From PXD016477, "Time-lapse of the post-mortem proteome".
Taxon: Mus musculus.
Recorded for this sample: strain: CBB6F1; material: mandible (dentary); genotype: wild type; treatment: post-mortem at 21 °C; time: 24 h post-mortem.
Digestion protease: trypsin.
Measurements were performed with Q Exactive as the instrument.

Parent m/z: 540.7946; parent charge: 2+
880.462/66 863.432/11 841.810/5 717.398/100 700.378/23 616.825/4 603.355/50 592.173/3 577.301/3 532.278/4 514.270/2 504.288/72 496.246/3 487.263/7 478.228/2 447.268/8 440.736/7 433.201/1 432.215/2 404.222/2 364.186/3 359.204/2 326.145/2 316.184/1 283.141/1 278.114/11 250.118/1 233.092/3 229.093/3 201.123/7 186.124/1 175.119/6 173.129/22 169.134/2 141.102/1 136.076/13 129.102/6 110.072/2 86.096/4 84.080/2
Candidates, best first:
- SLYNVGGSKR (prob. 0.99)
Modifications: none
Theoretical neutral mass: 1079.5724 Da
Precursor error: +2.1 ppm
Intensity explained: 91%
Backbone bonds with an ion: 6 of 9
Protein match: Keratin, type II cytoskeletal 5 (Krt5, Q922U2)
Position in protein: 61-70
Protein's organism: Mus musculus
Observed mass: 1079.575 Da
Order taken from the database: S1-L2, G7-K9
Annotated peaks:
- y1, 175.119
- y4, 447.268
- y5, 504.288
- y6, 603.355
- y7, 717.398
- y7^2, 359.204
- y8, 880.462
- y8^2, 440.736
- b2, 201.123
- b3, 364.186
- b4, 478.228
- b5, 577.301
- y5-NH3, 487.263
- y7-NH3, 700.378
- y8-NH3, 863.432
- a2, 173.129
- p-NH3^2, 532.278
- internal-YN-CO, 250.118
- internal-YN, 278.114
- imm(K-NH3), 84.080
- imm(L/I), 86.096
- imm(Y), 136.076